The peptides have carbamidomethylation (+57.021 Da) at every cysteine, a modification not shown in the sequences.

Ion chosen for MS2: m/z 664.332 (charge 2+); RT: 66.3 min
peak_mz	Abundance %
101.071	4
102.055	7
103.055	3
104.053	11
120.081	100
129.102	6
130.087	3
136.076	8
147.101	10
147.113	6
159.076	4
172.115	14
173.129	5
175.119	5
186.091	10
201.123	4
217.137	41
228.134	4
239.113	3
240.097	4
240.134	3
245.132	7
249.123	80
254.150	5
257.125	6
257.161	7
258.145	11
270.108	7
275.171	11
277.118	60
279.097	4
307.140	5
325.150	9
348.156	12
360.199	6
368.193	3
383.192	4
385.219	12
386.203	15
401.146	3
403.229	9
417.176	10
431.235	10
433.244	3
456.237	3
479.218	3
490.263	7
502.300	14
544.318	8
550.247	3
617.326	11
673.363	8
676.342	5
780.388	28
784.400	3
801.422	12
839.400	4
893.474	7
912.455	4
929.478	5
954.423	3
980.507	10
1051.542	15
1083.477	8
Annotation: 101.071 imm Q, 102.055 imm E, 120.081 imm F, 129.102 y1-H2O, 130.087 y1-NH3, 136.076 imm Y, 147.113 y1, 159.076 int(AS), 173.129 int(SI-CO), 201.123 int(SI), 228.134 int(VQ), 249.123 a2, 257.125 int(QQ), 257.161 y2-H2O, 258.145 y2-NH3, 275.171 y2, 277.118 b2, 279.097 int(YD), 348.156 b3, 385.219 y3-H2O, 386.203 y3-NH3, 403.229 y3, 417.176 b4-H2O, 502.300 y4, 617.326 y5, 780.388 y6, 893.474 y7, 980.507 y8, 1051.542 y9
Candidate peptides: {"FEASIYDVQQK": "99%"}
Modified residues: none | Elemental formula: C60H90N14O20 | Calculated monoisotopic mass: 1326.6456 Da | Matched intensity: 66% | Cleavages seen: 9 of 10 | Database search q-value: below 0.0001 | Precursor neutral mass: 1326.649 Da
Probable second peptide in the scan: MIEDYWGSAQK (2+, m/z 664.30): 245.132 b2, 490.263 y5, 676.342 y6, 839.400 y7, 1083.477 y9

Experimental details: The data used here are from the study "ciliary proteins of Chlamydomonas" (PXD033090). Sample: Chlamydomonas reinhardtii. The proteins were cleaved with trypsin. Instrument: Q Exactive HF, HCD.